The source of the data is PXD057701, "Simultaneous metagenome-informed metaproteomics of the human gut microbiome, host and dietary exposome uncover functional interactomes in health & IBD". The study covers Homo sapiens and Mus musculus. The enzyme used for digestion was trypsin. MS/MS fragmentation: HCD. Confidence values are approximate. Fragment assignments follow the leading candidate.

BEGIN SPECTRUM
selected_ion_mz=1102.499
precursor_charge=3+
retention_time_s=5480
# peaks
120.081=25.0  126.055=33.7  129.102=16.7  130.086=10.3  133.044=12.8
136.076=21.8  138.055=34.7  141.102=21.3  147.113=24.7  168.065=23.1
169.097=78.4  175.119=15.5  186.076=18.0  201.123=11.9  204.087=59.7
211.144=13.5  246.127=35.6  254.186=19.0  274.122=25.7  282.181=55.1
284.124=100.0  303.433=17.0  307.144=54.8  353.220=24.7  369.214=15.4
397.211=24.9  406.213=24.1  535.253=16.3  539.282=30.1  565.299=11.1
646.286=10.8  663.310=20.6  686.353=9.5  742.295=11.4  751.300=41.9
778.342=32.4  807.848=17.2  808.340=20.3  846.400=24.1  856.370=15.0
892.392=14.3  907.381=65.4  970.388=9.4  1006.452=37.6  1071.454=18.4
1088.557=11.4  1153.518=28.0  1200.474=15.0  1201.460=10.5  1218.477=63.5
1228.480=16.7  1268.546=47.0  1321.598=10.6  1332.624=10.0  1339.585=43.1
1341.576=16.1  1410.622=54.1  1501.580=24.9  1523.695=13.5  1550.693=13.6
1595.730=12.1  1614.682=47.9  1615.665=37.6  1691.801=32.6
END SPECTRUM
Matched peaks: 120.08 [F immonium], 129.10 [y1-H2O], 130.09 [y1-NH3], 133.04 [a1], 141.10 [internal-PA-CO], 147.11 [y1], 169.10 [internal-PA], 201.12 [internal-LS], 211.14 [internal-LP], 246.13 [a2], 274.12 [b2], 282.18 [internal-LPA], 284.12 [internal-PAD], 307.14 [y2], 353.22 [internal-PAIA], 397.21 [internal-PADL], 406.21 [y3], 535.25 [y4], 539.28 [internal-PAIAAD], 565.30 [internal-PADLPA], 646.29 [y5-NH3], 663.31 [y5], 742.30 [b13-H2O²⁺], 751.30 [b13²⁺], 778.34 [y6], 807.85 [b14²⁺], 846.40 [y15²⁺], 856.37 [b15²⁺], 907.38 [y7], 970.39 [b8], 1006.45 [y8], 1071.45 [b9], 1153.52 [y9], 1200.47 [b10-H2O], 1218.48 [b10], 1268.55 [y10], 1339.59 [y11], 1410.62 [y12], 1501.58 [b13], 1523.70 [y13], 1614.68 [b14], 1691.80 [y15]
Proposed sequence: C(cam)LSEVEHDTM(ox)PADLPAIAADFVEDQEVC(cam)K
Estimated probability: 98%
Close rivals: -
Modified residues: carbamidomethylation on C1, oxidation on M10 and carbamidomethylation on C28; Elemental formula: C139H217N35O52S3; Calculated monoisotopic mass: 3304.4574 Da; Matched intensity: 75%; Bond coverage: 20 of 28; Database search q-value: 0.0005; Protein match: Albumin (Alb, P07724); Protein's organism: Mus musculus; Specificity: one end was not made by the enzyme; Stretches of unproven order: C1-L2, S3-D8, P11-D13